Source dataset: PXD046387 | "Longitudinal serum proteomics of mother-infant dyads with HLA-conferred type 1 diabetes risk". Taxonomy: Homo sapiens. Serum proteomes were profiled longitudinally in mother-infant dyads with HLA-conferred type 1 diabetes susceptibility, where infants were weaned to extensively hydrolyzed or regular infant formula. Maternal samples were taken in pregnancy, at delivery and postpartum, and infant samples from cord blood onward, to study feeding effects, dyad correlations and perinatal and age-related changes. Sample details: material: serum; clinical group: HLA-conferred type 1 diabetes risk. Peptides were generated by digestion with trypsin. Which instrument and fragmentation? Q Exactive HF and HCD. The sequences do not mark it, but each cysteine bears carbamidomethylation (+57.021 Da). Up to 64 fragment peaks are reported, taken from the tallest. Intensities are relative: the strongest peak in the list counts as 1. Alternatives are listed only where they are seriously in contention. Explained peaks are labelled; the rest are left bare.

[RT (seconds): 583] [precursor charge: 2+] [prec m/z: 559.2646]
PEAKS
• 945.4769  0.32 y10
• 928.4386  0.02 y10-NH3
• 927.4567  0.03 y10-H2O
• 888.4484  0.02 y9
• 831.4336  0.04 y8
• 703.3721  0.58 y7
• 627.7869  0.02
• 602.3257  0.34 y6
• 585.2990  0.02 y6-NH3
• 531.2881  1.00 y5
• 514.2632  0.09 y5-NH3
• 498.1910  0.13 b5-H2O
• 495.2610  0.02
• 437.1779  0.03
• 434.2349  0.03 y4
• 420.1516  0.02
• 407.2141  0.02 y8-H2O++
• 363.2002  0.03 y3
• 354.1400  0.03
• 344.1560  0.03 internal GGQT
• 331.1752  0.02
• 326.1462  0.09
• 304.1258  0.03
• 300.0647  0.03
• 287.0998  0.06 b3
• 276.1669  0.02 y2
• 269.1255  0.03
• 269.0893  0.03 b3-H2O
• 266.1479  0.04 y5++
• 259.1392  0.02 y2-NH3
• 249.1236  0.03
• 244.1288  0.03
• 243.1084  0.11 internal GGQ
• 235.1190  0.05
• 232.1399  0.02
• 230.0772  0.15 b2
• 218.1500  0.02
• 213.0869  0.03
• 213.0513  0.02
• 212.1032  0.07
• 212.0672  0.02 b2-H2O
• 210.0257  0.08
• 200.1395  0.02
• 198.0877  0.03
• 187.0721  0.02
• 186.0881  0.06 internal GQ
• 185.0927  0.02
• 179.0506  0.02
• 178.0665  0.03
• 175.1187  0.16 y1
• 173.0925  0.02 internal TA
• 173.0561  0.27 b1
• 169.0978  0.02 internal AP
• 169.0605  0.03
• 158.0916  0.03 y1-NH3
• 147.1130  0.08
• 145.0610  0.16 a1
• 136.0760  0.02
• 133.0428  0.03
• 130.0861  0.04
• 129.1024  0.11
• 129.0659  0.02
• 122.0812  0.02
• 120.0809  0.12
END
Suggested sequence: (carb)-EGGQTAPASTR (probable, 90%)
Mods: carbamylation on the N-terminus | Formula: C43H72N16O19 | Calculated monoisotopic mass: 1116.5160 Da | Precursor error: -1.2 ppm | Share of listed intensity explained: 75% | Cleavages seen: 10 of 10 | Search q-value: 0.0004 | Measured neutral mass: 1116.515 Da | Order taken from the database: none